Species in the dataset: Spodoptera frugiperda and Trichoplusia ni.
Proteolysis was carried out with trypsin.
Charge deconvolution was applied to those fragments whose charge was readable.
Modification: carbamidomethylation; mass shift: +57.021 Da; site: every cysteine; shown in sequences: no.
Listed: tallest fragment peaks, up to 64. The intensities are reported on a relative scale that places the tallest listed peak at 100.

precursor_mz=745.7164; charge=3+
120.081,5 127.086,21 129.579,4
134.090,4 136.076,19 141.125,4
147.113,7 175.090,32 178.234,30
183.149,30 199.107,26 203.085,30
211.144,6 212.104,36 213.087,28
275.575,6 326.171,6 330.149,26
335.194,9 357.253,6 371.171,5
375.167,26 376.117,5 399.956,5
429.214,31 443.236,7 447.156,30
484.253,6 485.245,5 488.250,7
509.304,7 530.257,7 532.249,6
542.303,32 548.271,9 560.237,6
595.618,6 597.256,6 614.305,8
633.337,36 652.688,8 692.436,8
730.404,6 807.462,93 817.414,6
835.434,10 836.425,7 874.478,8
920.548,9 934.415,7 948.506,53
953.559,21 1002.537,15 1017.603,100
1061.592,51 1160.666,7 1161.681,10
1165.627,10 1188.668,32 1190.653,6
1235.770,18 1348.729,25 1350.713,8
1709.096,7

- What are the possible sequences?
  AMEDIPNYLGNPIN[Deamidated]AFTLIK
Assignment confidence: almost certain
Runners-up: none

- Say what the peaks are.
  120.081 = imm F, 136.076 = imm Y, 147.113 = y1, 175.090 = a2, 203.085 = b2, 326.171 = int(DIP), 375.167 = int(PNY), 376.117 = int(MED), 447.156 = b4, 488.250 = int(IPNY), 509.304 = y9(2+), 532.249 = a5, 560.237 = b5, 692.436 = y6, 807.462 = y7, 920.548 = y8, 1017.603 = y9, 1188.668 = y11

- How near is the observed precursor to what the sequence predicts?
  Calculation gives m/z 745.7170, hence an error of -0.9 ppm.

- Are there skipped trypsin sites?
  The peptide contains none.

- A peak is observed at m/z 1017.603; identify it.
  Ion: y9. m/z: 1017.603. Corresponds to the last 9 residues (PINAFTLIK), charge 1+.